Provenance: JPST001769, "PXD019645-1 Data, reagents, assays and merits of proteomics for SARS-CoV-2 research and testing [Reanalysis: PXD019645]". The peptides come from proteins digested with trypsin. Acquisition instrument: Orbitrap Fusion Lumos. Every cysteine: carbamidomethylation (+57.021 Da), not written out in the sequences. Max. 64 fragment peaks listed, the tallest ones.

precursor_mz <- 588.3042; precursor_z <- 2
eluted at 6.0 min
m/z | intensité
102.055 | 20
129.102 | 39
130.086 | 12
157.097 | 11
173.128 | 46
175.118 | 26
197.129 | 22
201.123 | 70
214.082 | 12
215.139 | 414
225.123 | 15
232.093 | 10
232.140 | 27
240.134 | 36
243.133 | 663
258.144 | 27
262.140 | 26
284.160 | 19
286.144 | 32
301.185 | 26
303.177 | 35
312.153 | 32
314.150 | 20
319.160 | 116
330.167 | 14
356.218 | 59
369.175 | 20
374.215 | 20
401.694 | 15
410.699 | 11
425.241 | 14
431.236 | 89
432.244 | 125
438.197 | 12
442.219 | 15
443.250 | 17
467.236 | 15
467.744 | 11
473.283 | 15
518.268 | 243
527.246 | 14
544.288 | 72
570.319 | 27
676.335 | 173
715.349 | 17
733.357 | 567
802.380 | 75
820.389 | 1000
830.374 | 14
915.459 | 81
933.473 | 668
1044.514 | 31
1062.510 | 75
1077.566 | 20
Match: LELSGSASGAAGR 99%
Mods: none | Formula: C47H82N16O19 | Share of listed intensity explained: 86% | Backbone bonds with an ion: 11 of 12 | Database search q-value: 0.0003
Fragment ions: 102.055 [immonium E], 173.128 [internal LS-CO], 175.118 [y1], 201.123 [internal LS], 214.082 [internal SGS-H2O], 215.139 [a2], 225.123 [b2-H2O], 232.093 [internal SGS], 232.140 [y2], 240.134 [internal LSG-H2O], 243.133 [b2], 258.144 [internal LSG], 303.177 [y3], 312.153 [internal ELS-H2O], 330.167 [internal ELS], 356.218 [b3], 374.215 [y4], 401.694 [y10-H2O 2+], 410.699 [y10 2+], 425.241 [b4-H2O], 431.236 [y5], 443.250 [b4], 467.236 [y11 2+], 518.268 [y6], 676.335 [y8], 715.349 [y9-H2O], 733.357 [y9], 820.389 [y10], 915.459 [y11-H2O], 933.473 [y11], 1044.514 [y12-H2O], 1062.510 [y12]